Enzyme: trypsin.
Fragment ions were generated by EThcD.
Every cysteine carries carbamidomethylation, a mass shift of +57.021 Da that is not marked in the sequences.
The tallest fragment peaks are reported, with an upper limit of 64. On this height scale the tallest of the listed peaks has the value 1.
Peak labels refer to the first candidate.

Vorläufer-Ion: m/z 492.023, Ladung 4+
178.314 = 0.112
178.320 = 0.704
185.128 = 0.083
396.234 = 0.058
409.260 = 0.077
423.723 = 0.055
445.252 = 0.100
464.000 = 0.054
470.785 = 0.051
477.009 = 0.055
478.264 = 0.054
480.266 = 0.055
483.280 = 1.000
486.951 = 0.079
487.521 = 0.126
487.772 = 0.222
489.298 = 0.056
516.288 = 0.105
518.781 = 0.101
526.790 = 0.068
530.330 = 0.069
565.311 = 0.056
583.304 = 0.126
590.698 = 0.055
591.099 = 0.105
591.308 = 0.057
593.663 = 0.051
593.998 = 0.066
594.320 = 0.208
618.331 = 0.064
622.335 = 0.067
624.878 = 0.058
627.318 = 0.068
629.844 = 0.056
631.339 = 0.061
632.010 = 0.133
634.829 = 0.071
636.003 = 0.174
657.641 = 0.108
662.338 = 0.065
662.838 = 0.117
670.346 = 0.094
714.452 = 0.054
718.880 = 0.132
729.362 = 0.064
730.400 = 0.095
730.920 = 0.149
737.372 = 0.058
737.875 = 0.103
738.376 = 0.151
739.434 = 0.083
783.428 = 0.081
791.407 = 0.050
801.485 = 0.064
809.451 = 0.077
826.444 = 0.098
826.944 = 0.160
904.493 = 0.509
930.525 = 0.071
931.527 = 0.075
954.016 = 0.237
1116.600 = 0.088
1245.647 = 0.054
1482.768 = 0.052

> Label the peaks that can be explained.
526.790 (y8^2) | 591.308 (y9^2) | 634.829 (y10^2) | 670.346 (y11^2) | 783.428 (y13^2) | 565.311 (y14^3) | 594.320 (y15^3) | 518.781 (z8^2) | 583.304 (z9^2) | 662.338 (z11^2) | 718.880 (z12^2) | 185.128 (b2) | 530.330 (c5) | 714.452 (c7) | 801.485 (c8) | 930.525 (c9) | 1116.600 (c10) | 1245.647 (c11) | 826.444 (c15^2) | 904.493 (c16^2) | 487.521 (precursor-H2O^4) | 487.772 (precursor-H2O^4 M+1) | 826.944 (c15^2 M+1) | 931.527 (c9 M+1)

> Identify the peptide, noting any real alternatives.
LASQLLASEWEVHGLRR
Confidence: 0.99

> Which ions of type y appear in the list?
y8, y9, y10, y11, y13, y14 and y15.

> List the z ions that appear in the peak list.
z8, z9, z11 and z12.